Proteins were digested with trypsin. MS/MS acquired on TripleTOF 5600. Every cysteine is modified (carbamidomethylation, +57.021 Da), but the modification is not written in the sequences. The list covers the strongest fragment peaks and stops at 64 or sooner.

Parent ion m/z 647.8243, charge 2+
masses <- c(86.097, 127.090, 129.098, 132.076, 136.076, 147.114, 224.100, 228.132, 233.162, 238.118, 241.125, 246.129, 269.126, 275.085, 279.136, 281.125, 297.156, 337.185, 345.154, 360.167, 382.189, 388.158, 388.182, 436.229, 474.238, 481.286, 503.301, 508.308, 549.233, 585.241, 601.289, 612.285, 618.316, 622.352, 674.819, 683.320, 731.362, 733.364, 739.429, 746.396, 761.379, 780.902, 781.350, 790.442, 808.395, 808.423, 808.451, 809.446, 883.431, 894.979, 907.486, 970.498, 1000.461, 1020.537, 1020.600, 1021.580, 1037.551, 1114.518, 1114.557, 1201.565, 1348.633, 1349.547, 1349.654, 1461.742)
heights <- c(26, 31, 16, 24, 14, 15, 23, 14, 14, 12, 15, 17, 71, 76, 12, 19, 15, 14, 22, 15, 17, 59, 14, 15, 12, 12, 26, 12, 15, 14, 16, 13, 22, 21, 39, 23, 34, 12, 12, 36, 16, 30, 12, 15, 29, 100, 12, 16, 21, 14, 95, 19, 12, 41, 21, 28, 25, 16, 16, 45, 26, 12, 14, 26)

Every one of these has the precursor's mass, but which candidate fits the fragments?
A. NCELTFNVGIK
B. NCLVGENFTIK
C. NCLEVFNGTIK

B, which is NCLVGENFTIK.

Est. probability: 99%
Interpreted peaks: 147.114 (y1+), 508.308 (y4+), 622.352 (y5+), 808.423 (y7+), 907.486 (y8+), 275.085 (b2+), 388.158 (b3+), 360.167 (a3+), 86.097 (immonium L/I)